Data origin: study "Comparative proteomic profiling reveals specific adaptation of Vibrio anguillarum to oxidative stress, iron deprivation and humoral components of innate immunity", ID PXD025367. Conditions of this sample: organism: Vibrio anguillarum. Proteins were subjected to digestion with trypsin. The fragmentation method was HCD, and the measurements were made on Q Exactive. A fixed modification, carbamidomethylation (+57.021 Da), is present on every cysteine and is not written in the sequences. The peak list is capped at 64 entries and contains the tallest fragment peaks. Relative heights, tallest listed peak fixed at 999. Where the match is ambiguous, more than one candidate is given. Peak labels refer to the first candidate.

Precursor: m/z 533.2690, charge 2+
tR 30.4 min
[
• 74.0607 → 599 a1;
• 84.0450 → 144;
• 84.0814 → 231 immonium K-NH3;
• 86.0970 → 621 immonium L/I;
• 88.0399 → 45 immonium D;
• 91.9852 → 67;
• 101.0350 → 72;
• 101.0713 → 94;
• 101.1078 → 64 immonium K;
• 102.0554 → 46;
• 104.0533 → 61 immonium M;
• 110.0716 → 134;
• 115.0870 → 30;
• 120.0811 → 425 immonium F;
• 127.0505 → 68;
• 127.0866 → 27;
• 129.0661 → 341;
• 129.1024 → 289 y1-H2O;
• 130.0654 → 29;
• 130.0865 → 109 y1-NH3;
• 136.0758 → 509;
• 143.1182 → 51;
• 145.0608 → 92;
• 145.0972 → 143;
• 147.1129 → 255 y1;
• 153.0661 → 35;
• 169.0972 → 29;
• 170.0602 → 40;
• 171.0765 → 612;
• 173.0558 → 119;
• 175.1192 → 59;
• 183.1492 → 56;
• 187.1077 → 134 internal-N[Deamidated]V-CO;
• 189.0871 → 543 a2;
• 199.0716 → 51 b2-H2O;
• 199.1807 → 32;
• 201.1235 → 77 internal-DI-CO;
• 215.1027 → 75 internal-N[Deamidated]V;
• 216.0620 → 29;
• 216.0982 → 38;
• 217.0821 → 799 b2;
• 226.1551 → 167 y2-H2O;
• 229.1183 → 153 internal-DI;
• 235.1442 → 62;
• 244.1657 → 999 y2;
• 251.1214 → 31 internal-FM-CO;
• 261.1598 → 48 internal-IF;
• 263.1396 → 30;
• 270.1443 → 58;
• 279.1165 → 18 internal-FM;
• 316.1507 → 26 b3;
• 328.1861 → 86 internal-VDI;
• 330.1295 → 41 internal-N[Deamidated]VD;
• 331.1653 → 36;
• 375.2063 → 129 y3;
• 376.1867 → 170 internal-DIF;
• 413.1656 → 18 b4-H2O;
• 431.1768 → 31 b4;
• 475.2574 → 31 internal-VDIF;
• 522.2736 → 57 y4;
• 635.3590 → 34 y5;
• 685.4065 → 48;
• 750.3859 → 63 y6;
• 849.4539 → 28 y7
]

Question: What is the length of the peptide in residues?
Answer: It contains 9 residues.

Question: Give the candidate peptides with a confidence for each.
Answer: TN[Deamidated]VDIFMPK
Estimated confidence: 0.99

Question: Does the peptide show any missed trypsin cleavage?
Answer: Zero missed sites.

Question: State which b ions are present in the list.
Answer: b2, b3 and b4.

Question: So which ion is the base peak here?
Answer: m/z 244.1657 is y2: the last 2 residues (PK), charge 1+.

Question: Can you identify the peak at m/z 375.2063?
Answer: m/z 375.2063, ion y3, the last 3 residues (MPK), charge 1+.